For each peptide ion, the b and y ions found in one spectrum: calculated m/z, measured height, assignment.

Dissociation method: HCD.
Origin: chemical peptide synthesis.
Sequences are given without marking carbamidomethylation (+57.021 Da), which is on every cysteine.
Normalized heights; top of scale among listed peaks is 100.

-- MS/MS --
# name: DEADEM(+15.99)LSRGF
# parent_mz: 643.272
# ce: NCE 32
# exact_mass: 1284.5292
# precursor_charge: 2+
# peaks
166.09;6 y1+
223.11;6 y2+
245.08;100 b2+
290.17;1 y5++
316.11;17 b3+
363.68;1 y6++
379.21;15 y3+
428.21;2 y7++
431.14;7 b4+
466.24;47 y4+
485.72;1 y8++
521.24;1 y9++
560.18;3 b5+
579.32;36 y5+
707.22;2 b6+
726.36;19 y6+
855.40;16 y7+
970.43;20 y8+
1041.47;17 y9+
1063.44;2 b9+
1120.46;1 b10+

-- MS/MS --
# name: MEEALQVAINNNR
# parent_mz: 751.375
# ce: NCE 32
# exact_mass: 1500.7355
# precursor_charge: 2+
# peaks
175.12;9 y1+
261.09;54 b2+
289.16;6 y2+
390.13;38 b3+
403.20;7 y3+
461.17;38 b4+
517.25;35 y4+
574.25;10 b5+
630.33;34 y5+
701.37;100 y6+
800.44;77 y7+
872.42;2 b8+
928.50;81 y8+
1041.58;36 y9+
1112.62;20 y10+
1241.66;14 y11+
1370.70;2 y12+

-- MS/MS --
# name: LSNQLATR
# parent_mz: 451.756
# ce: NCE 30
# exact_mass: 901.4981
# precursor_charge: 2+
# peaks
175.12;56 y1+
201.12;47 b2+
276.17;20 y2+
294.68;6 y5++
315.17;7 b3+
347.20;60 y3+
351.70;13 y6++
443.22;13 b4+
460.29;61 y4+
588.35;44 y5+
702.39;93 y6+
789.42;100 y7+

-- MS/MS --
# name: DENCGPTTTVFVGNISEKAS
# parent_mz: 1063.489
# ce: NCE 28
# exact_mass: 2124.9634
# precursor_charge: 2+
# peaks
245.08;21 b2+
305.18;35 y3+
359.12;30 b3+
434.22;15 y4+
519.15;26 b4+
521.26;71 y5+
576.17;16 b5+
634.34;17 y6+
748.38;14 y7+
774.27;8 b7+
775.91;7 y15++
804.42;3 y16++
805.41;100 y8+
884.43;9 y17++
904.47;48 y9+
1010.97;9 b19++
1051.54;76 y10+
1075.44;5 b10+
1150.61;21 y11+
1222.50;6 b11+
1251.66;29 y12+
1321.57;5 b12+
1352.71;12 y13+
1607.83;4 y16+

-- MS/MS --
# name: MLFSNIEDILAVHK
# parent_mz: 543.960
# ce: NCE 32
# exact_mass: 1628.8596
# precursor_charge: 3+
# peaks
147.11;16 y1+
227.64;1 y4++
245.13;83 b2+
284.17;100 y2+
340.73;4 y6++
383.24;35 y3+
392.20;12 b3+
398.24;3 y7++
454.28;71 y4+
462.76;3 y8++
479.23;4 b4+
519.30;9 y9++
567.36;73 y5+
576.32;15 y10++
593.28;12 b5+
619.84;27 y11++
680.45;29 y6+
693.37;34 y12++
706.36;11 b6+
749.92;7 y13++
795.47;64 y7+
835.40;1 b7+
924.51;89 y8+
950.43;7 b8+
1037.60;20 y9+
1063.51;1 b9+
1151.64;11 y10+
1238.67;13 y11+
1385.74;1 y12+

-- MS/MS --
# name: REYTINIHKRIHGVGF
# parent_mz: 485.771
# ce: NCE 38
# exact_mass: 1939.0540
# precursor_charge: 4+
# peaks
166.09;100 y1+
223.11;32 y2+
286.15;14 b2+
449.21;17 b3+
516.26;2 y5+
521.30;6 b12+++
525.80;8 y9++
540.30;18 b13+++
550.26;37 b4+
573.33;5 b14+++
578.32;3 b9++
582.34;3 y10++
592.33;6 b15+++
629.34;1 y6+
656.37;6 b10++
663.35;12 b5+
695.91;2 y12++
777.39;20 b6+
785.44;3 y7+
809.95;5 b13++
890.47;7 b7+
913.54;6 y8+
1050.60;4 y9+

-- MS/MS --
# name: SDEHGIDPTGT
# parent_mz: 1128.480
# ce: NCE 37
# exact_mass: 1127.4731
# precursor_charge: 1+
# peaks
203.07;5 b2+
278.13;2 y3+
332.11;2 b3+
375.19;15 y4+
469.17;35 b4+
526.19;100 b5+
639.27;19 b6+
754.30;38 b7+
797.38;4 y8+

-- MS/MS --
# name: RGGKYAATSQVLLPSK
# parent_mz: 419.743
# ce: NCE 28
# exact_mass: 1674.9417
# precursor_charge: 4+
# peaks
147.11;12 y1+
166.10;4 y3++
222.64;2 y4++
234.14;17 y2+
271.15;1 b3+
279.19;1 y5++
281.66;1 b5++
317.18;1 b6++
328.72;1 y6++
331.20;100 y3+
340.85;1 b10+++
352.70;2 b7++
399.25;2 b4+
403.22;5 b8++
444.28;37 y4+
446.74;11 b9++
510.76;35 b10++
522.31;1 y10++
557.37;30 y5+
560.30;18 b11++
562.31;2 b5+
616.84;2 b12++
633.35;2 b6+
656.43;6 y6+
704.38;3 b7+
805.43;1 b8+
892.46;1 b9+
1020.52;1 b10+

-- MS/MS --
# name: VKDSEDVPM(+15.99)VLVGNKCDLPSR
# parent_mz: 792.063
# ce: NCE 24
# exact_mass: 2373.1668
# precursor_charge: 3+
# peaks
175.12;2 y1+
228.17;40 b2+
343.20;17 b3+
359.20;10 y3+
430.23;4 b4+
438.22;2 y7++
472.29;31 y4+
495.25;4 y8++
509.23;7 b9++
523.76;8 y9++
558.77;8 b10++
559.27;12 b5+
573.29;6 y10++
587.31;3 y5+
615.31;3 b11++
629.83;4 y11++
664.84;2 b12++
674.30;14 b6+
679.37;3 y12++
747.35;10 y6+
773.37;32 b7+
801.41;59 y14++
814.42;3 b15++
850.94;20 y15++
875.44;2 y7+
908.46;22 y16++
951.95;17 b17++
972.98;13 y17++
989.48;3 y8+
1008.49;5 b18++
1016.50;29 y18++
1046.50;18 y9+
1074.01;100 y19++
1116.52;5 b10+
1138.06;1 y20++
1145.57;8 y10+
1229.61;3 b11+
1258.66;3 y11+
1328.68;3 b12+
1601.81;2 y14+

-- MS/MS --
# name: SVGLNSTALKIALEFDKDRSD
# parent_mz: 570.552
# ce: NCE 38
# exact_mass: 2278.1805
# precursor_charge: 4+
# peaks
134.04;27 y1+
187.11;100 b2+
221.08;12 y2+
244.13;34 b3+
310.65;15 y5++
368.17;20 y6++
377.18;43 y3+
441.70;34 y7++
492.20;40 y4+
506.22;11 y8++
562.76;23 y9++
598.28;34 y10++
603.65;16 y16+++
620.30;85 y5+
641.67;10 y17+++
654.83;34 y11++
718.87;54 y12++
735.33;61 y6+
775.41;40 y13++
810.93;40 y14++
861.46;30 y15++
882.40;88 y7+
904.97;33 y16++
961.99;43 y17++
1011.44;50 y8+
1124.52;47 y9+
1195.56;93 y10+
1308.64;64 y11+

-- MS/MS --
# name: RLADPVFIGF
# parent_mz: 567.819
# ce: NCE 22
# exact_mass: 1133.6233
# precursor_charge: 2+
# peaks
166.09;20 y1+
223.11;35 y2+
326.69;4 b6++
336.19;18 y3+
341.23;1 b3+
400.23;37 b7++
456.26;7 b4+
456.77;32 b8++
483.26;8 y4+
485.28;29 b9++
553.31;1 b5+
652.38;45 b6+
679.38;2 y6+
794.41;1 y7+
799.45;100 b7+
912.53;45 b8+
969.55;25 b9+

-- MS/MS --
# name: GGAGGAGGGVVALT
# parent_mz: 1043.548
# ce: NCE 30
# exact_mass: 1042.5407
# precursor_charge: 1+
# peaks
115.05;1 b2+
186.09;3 b3+
233.15;5 y2+
243.11;12 b4+
300.13;20 b5+
304.19;2 y3+
371.17;34 b6+
403.26;5 y4+
428.19;8 b7+
485.21;17 b8+
502.32;1 y5+
542.23;38 b9+
559.34;1 y6+
616.37;1 y7+
641.30;100 b10+
673.39;4 y8+
740.37;63 b11+
744.43;1 y9+
801.45;1 y10+
811.41;55 b12+
858.47;2 y11+
924.49;25 b13+
929.51;1 y12+

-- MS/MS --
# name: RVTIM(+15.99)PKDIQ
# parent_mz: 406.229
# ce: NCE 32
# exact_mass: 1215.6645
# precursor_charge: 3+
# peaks
147.08;27 y1+
256.18;7 b2+
260.16;1 y2+
300.67;1 y5++
309.18;7 b5++
357.22;41 b3+
421.75;1 b7++
470.31;100 b4+
479.26;56 b8++
503.28;7 y4+
535.80;6 b9++
600.34;24 y5+
617.34;48 b5+
842.49;2 b7+
957.52;2 b8+